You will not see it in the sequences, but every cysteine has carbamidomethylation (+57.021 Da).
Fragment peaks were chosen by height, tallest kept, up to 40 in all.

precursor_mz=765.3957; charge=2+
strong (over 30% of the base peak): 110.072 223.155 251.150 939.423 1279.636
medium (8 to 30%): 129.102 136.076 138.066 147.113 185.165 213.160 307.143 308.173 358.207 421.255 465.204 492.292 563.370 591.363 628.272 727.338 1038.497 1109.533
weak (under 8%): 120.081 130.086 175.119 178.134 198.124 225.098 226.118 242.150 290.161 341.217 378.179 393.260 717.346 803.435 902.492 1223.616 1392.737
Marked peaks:
110.072	immonium H
129.102	y1-H2O
130.086	y1-NH3
136.076	immonium Y
147.113	y1
223.155	a2
242.150	GIA internal
251.150	b2
290.161	b3-H2O
307.143	y2
308.173	b3
341.217	GIAV internal
378.179	y3
393.260	a4
421.255	b4
465.204	y4
492.292	b5
563.370	a6
591.363	b6
628.272	y5
727.338	y6
803.435	b8
902.492	b9
939.423	y8
1038.497	y9
1109.533	y10
1279.636	y12
1392.737	y13
Possible peptides: {"HIGIAVPDVYSACK": "high"}
Mods: only the fixed ones; Chemical formula: C68H108N18O20S; Monoisotopic mass: 1528.7708 Da; Error: +4.0 ppm; Bond coverage: 12 of 13; Protein: Lactoylglutathione lyase (GLO1, Q04760); Protein positions: 127-140; Species: Homo sapiens; Precursor neutral mass: 1528.777 Da; Residues whose order the peaks leave open: P7-D8

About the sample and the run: Source species: Homo sapiens. Peptide fragmentation: HCD.